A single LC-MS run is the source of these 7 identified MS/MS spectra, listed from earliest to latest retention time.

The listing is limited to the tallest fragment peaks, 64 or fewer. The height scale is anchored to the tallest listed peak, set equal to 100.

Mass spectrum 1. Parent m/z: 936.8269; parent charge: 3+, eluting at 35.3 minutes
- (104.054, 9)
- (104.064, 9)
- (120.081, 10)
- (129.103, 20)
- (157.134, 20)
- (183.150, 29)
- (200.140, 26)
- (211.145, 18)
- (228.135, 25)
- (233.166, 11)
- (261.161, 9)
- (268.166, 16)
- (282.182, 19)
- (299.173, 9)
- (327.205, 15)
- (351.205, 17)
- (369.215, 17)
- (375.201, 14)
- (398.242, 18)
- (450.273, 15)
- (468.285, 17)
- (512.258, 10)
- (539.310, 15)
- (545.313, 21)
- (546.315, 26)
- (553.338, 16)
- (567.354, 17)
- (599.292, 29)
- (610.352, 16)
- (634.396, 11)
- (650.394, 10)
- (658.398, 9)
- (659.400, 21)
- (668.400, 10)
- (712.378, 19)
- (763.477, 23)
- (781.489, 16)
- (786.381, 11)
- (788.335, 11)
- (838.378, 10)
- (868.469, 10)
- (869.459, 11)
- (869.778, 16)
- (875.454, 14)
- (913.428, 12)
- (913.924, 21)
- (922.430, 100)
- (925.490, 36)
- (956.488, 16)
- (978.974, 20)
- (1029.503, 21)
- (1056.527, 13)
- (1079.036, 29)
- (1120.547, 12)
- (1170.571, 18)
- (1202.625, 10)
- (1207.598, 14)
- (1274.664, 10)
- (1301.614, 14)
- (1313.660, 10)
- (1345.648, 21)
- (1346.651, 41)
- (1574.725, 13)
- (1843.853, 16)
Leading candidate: ALPLGTVVTLPATGSEMNMGGVISHGNGK
Estimated confidence: confident
Bond coverage: 19 of 28 | Protein: Alcohol dehydrogenase, iron-containing (DVU_2201, Q729Z6) | Species: Nitratidesulfovibrio vulgaris
Labelled peaks:
375.201,y4
512.258,y5
599.292,y6
712.378,y7
868.469,y9
925.490,y10
1056.527,y11
1170.571,y12
1301.614,y13
1574.725,y16
838.378,y17 2+
1843.853,y19
922.430,y19 2+
978.974,y20 2+
1029.503,y21 2+
1079.036,y22 2+
1207.598,y25 2+
875.454,y27 3+
282.182,b3
553.338,b6
129.103,y1-H2O
913.428,y19-H2O 2+
913.924,y19-NH3 2+
634.396,b7-H2O
157.134,a2
183.150,internal LP-CO
211.145,internal LP
268.166,internal PLG
327.205,internal GGVI
369.215,internal PLGT
468.285,internal PLGTV
567.354,internal PLGTVV
104.054,immonium M

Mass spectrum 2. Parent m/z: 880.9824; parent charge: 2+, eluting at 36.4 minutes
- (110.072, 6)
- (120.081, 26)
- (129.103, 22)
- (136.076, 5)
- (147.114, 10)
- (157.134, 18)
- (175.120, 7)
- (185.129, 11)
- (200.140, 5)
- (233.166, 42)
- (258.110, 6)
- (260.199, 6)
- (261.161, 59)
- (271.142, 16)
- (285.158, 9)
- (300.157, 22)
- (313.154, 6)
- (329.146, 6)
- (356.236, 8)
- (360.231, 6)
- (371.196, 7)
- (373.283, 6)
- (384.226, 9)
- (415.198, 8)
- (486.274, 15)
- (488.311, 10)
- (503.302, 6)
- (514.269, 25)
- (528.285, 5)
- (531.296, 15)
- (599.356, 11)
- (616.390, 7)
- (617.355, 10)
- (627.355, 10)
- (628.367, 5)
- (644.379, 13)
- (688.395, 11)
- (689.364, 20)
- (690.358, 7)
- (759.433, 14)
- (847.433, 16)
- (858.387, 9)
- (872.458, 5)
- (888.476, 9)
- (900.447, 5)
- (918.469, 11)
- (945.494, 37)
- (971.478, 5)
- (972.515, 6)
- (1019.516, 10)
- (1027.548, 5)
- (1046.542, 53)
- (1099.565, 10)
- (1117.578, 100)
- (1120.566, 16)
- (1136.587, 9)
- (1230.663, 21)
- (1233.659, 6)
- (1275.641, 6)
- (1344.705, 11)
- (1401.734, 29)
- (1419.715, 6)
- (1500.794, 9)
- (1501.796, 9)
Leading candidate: LFVGNIATGEAAEDLIK
Estimated confidence: confident
Bond coverage: 15 of 16 | Protein: Inosine-5'-monophosphate dehydrogenase (guaB, Q6M0Y5) | Species: Methanococcus maripaludis
Labelled peaks:
147.114,y1
260.199,y2
373.283,y3
488.311,y4
617.355,y5
688.395,y6
759.433,y7
888.476,y8
945.494,y9
1046.542,y10
1117.578,y11
1230.663,y12
1344.705,y13
1401.734,y14
1500.794,y15
261.161,b2
360.231,b3
531.296,b5
644.379,b6
129.103,y1-H2O
1099.565,y11-H2O
514.269,b5-NH3
627.355,b6-NH3
233.166,a2
503.302,a5
616.390,a6
872.458,p-NH3 2+
157.134,internal IA-CO
185.129,internal IA
258.110,internal GEA
271.142,internal VGN
285.158,internal GNI
329.146,internal GEAA
384.226,internal VGNI
120.081,immonium F
1501.796,y15 iso1

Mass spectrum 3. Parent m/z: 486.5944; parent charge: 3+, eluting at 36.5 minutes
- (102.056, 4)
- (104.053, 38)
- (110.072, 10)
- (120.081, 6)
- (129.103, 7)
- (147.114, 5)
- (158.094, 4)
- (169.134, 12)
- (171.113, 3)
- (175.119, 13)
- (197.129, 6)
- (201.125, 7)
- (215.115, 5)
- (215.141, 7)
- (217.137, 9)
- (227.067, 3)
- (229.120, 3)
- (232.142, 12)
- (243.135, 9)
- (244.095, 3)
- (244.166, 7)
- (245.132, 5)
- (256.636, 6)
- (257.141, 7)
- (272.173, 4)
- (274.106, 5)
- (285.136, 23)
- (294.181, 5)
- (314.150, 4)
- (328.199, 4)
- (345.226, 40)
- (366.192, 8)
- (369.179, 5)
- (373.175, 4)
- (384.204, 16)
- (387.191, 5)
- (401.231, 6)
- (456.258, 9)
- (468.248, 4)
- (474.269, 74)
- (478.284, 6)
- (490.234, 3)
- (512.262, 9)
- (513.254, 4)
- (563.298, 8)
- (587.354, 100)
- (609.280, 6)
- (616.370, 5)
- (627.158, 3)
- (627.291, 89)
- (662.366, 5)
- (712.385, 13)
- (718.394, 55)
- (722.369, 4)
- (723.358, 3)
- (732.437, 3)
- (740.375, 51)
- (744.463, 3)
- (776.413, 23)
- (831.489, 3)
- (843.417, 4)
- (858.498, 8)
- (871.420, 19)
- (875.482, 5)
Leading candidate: HFVQDLMLELGR
Estimated confidence: confident
Bond coverage: 10 of 11 | Protein: Glycosyltransferase (DVU_1891, Q72AU9) | Species: Nitratidesulfovibrio vulgaris
Labelled peaks:
175.119,y1
232.142,y2
345.226,y3
474.269,y4
587.354,y5
294.181,y5 2+
718.394,y6
285.136,b2
384.204,b3
512.262,b4
256.636,b4 2+
627.291,b5
314.150,b5 2+
740.375,b6
871.420,b7
158.094,y1-NH3
215.115,y2-NH3
328.199,y3-NH3
456.258,y4-H2O
366.192,b3-H2O
609.280,b5-H2O
722.369,b6-H2O
257.141,a2
712.385,a6
843.417,a7
171.113,internal LG
201.125,internal DL-CO
215.141,internal LE-CO
217.137,internal LM-CO
229.120,internal DL
243.135,internal LE
244.095,internal QD
245.132,internal LM
490.234,internal FVQD
102.056,immonium E
104.053,immonium M
110.072,immonium H
120.081,immonium F

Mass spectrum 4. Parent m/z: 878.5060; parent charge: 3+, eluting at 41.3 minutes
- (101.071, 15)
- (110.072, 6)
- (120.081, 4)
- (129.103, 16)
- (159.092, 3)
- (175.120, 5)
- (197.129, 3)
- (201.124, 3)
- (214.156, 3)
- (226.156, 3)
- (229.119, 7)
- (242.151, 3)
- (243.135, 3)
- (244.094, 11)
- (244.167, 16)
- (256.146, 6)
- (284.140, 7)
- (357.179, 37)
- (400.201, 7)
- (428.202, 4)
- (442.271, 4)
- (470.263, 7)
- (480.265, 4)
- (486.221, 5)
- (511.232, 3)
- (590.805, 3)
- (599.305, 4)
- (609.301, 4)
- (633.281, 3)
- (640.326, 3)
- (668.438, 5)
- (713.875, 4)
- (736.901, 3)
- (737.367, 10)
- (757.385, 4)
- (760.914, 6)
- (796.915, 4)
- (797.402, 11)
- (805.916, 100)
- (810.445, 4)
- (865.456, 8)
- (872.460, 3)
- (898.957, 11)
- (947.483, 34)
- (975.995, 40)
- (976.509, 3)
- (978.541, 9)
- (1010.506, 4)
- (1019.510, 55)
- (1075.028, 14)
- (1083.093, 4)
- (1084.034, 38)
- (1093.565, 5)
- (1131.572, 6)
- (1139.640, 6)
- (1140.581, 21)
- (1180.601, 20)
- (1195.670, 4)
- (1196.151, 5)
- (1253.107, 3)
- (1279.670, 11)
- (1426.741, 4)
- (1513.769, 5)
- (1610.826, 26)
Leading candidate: LGGKLEVYREFIDVMSKPLTLPK
Estimated confidence: fairly confident
Bond coverage: 6 of 22 | Protein: Large ribosomal subunit protein bL25 (rplY, Q72BR0) | Species: Nitratidesulfovibrio vulgaris
Labelled peaks:
244.167,y2
668.438,y6
1083.093,y18 2+
1139.640,y19 2+
760.914,b13 2+
810.445,b14 2+
1195.670,b21 2+
129.103,y1-H2O
226.156,b5-H2O 2+
120.081,immonium F
Looks chimeric with: LDQLESGPWPSFVSDIKQEAAYR, 3+, precursor 879.44. Ions: y1 175.120, b2 229.119, b3 357.179, b4 470.263, b5 599.305, y5 609.301, y7 865.456, y8 978.541, y9 1093.565, y10 1180.601, y11 1279.670, y12 1426.741, y13 1513.769, y14 1610.826

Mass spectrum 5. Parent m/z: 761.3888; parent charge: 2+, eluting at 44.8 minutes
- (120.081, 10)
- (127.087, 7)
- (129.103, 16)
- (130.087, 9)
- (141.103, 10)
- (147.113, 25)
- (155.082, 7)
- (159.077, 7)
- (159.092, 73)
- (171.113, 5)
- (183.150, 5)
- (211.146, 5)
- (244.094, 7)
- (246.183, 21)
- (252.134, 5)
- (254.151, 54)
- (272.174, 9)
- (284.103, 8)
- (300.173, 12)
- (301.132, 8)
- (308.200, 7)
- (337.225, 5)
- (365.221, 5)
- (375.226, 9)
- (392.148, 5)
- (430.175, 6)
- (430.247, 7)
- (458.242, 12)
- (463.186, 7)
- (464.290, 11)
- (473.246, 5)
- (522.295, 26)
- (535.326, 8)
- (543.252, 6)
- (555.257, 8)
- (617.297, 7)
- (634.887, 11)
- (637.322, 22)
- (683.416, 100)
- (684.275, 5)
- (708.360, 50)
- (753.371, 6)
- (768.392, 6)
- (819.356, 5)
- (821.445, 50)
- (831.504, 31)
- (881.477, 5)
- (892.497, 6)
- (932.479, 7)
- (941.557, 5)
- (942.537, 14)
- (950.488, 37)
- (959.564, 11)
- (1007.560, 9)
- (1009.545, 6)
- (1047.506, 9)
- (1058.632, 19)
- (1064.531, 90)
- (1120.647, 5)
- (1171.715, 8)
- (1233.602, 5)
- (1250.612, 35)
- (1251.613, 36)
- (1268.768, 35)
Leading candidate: GTLWNELADFEVK
Estimated confidence: confident
Bond coverage: 11 of 12 | Protein: Replication protein A (rpa, Q6LYF9) | Species: Methanococcus maripaludis
Labelled peaks:
147.113,y1
246.183,y2
375.226,y3
522.295,y4
637.322,y5
708.360,y6
821.445,y7
950.488,y8
1064.531,y9
1250.612,y10
159.077,b2
458.242,b4
129.103,y1-H2O
130.087,y1-NH3
932.479,y8-H2O
1047.506,y9-NH3
617.297,y10-NH3 2+
254.151,b3-H2O
555.257,b5-NH3
430.247,a4
244.094,internal NE
300.173,internal LW
301.132,internal WN
392.148,internal DFE
430.175,internal WNE
463.186,internal ADFE
120.081,immonium F
159.092,immonium W
1251.613,y10 iso1
Looks chimeric with: VGPPIVQPFIDLVK, 2+, precursor 761.46. Ions: b5 464.290, y7 831.504, y8 959.564, y9 1058.632, y10 1171.715, y11 1268.768

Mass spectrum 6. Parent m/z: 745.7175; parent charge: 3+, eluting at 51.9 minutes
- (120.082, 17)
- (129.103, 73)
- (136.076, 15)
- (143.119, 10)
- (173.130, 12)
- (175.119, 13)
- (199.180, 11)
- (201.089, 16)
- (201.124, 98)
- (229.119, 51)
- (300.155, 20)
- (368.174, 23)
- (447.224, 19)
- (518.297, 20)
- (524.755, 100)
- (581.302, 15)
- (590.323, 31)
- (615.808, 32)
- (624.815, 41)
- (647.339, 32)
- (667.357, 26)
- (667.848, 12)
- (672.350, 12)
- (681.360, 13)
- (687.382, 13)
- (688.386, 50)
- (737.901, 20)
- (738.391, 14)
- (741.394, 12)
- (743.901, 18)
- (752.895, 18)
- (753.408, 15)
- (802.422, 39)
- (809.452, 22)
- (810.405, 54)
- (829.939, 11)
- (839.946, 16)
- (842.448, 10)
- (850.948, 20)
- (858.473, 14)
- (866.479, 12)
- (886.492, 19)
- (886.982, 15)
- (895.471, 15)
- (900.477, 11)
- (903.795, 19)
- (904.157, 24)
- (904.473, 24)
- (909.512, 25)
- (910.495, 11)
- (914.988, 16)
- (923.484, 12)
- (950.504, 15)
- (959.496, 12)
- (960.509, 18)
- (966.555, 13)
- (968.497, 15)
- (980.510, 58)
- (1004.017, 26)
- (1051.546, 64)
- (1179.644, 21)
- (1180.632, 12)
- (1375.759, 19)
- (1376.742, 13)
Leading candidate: DLAEQAEELHQLINALKNDA
Estimated confidence: fairly confident
Bond coverage: 5 of 19 | Protein: Methyl-accepting chemotaxis protein, putative (DVU_3035, Q726S1) | Species: Nitratidesulfovibrio vulgaris
Labelled peaks:
447.224,y4
858.473,y8
839.946,y15 2+
968.497,y17 2+
1004.017,y18 2+
229.119,b2
300.155,b3
959.496,y17-H2O 2+
1051.546,y19-H2O 2+
950.504,b17-NH3 2+
201.124,a2

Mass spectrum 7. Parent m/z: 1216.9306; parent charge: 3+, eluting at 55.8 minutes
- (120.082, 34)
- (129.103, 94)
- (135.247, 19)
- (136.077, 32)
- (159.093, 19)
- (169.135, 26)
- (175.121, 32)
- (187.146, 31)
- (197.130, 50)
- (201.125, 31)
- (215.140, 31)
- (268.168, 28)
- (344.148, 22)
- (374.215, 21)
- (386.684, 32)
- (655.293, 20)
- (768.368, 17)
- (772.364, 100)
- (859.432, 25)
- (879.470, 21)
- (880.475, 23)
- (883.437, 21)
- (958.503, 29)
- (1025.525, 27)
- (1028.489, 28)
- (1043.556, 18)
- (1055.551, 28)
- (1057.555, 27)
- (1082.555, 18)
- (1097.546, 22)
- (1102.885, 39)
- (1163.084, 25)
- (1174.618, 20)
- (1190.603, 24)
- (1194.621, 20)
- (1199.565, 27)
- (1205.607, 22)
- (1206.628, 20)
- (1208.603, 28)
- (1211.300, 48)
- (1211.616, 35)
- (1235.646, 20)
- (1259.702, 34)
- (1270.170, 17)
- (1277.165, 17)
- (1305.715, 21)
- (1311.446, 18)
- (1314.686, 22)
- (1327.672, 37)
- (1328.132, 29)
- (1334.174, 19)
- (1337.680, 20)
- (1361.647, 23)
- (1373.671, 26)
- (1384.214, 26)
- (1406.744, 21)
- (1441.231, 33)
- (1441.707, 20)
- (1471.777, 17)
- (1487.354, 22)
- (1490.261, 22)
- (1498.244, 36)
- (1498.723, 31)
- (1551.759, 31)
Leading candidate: DIDPDVNNLDNVYLYDIDDLKEVVEENLAQR
Estimated confidence: fairly confident
Bond coverage: 9 of 30 | Protein: Glutamyl-tRNA reductase (hemA, Q72C23) | Species: Nitratidesulfovibrio vulgaris
Labelled peaks:
175.121,y1
374.215,y3
859.432,y7
958.503,y8
1057.555,y9
1314.686,y11
1163.084,y19 2+
344.148,b3
655.293,b6
201.125,a2
136.077,immonium Y

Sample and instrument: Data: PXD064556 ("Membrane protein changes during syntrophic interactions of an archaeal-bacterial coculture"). Species in the dataset: Nitratidesulfovibrio vulgaris str. Hildenborough and Methanococcus maripaludis S2. Digestion: trypsin. Fragment spectra were generated by HCD and measured on Orbitrap Exploris 480.